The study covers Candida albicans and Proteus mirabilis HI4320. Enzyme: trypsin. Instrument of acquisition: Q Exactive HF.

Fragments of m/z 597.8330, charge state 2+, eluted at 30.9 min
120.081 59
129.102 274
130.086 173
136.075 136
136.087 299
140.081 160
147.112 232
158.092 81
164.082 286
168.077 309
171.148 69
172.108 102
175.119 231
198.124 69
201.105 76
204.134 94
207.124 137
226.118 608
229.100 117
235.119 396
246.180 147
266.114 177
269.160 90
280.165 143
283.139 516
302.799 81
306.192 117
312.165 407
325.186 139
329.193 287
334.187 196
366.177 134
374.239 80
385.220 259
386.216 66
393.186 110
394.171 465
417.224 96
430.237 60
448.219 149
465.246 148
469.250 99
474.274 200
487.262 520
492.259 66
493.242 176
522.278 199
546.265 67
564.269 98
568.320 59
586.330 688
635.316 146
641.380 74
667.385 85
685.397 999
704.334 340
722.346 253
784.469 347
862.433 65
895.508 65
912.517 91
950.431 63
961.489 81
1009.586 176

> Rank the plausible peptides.
QGPQVVVGTPGR [99%]

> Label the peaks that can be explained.
y7+ 685.397 | y6+ 586.330 | int. PQ 226.118 | y5+ 487.262 | b3+ 283.139 | b4-NH3+ 394.171 | y3-NH3+ 312.165 | y8+ 784.469 | b2-H2O+ 168.077 | y3+ 329.193 | y1+ 175.119 | b3-NH3+ 266.114 | b5-NH3+ 493.242 | y10+ 1009.586 | int. PQV 325.186 | b4-H2O+ 393.186 | y5-H2O+ 469.250 | y9+ 912.517 | y7-H2O+ 667.385 | a2+ 158.092 | int. PQ-CO 198.124 | b5-H2O+ 492.259 | y9-NH3+ 895.508 | y4+ 430.237 | y6-H2O+ 568.320

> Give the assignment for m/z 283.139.
The peak at m/z 283.139 is assigned to b3+, which represents the first 3 residues (QGP), charge 1+.

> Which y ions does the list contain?
y1, y3, y4, y5, y6, y7, y8, y9 and y10.